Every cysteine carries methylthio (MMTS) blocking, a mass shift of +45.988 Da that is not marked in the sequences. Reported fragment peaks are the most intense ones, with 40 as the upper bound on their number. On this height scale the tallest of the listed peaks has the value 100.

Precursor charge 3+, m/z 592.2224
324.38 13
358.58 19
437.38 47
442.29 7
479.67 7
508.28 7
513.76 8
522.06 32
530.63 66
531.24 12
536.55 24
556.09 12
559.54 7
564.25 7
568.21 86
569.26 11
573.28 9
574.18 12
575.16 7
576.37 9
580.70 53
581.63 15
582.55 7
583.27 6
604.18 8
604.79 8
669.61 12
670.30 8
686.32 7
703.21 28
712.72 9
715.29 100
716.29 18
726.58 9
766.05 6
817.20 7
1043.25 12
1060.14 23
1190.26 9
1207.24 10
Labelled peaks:
  437.38 y3 +LCR
  568.21 y4 +M
  715.29 y5 +F
  479.67 y7++ +NE
  536.55 y8++ +N
  442.29 b3 +YCE
  556.09 b4 +N
  703.21 b5 +F
  817.20 b6 +N
  1060.14 b8 +NE
  530.63 b8++
  1207.24 b9 +F
  604.18 b9++
  669.61 b10++ +M
  726.58 b11++ +L
  686.32 b5-NH3
  522.06 b8-H2O++
  569.26 y4 13C
  716.29 y5 13C
Interpretation: YCENFNNEFMLCR, probability 99%
Monoisotopic mass: 1773.6442 Da
Precursor error: +0.7 ppm
Backbone bonds with an ion: 8 of 12
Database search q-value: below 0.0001
Protein: NADH dehydrogenase [ubiquinone] 1 alpha subcomplex subunit 8 (BEMITA_LOCUS378, A0A9P0EYH4)
Residues: 36-48
Organism: Bemisia tabaci
Precursor neutral mass: 1773.645 Da

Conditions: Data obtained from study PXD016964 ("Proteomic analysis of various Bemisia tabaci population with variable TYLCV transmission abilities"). The sample derives from Bemisia tabaci. The sample: material: whole adult insects; medium: cotton seedlings. The protein sample was treated with trypsin for digestion. Instrument used: LTQ Orbitrap Velos. MS2 resolution: low (0.5 m/z tolerance).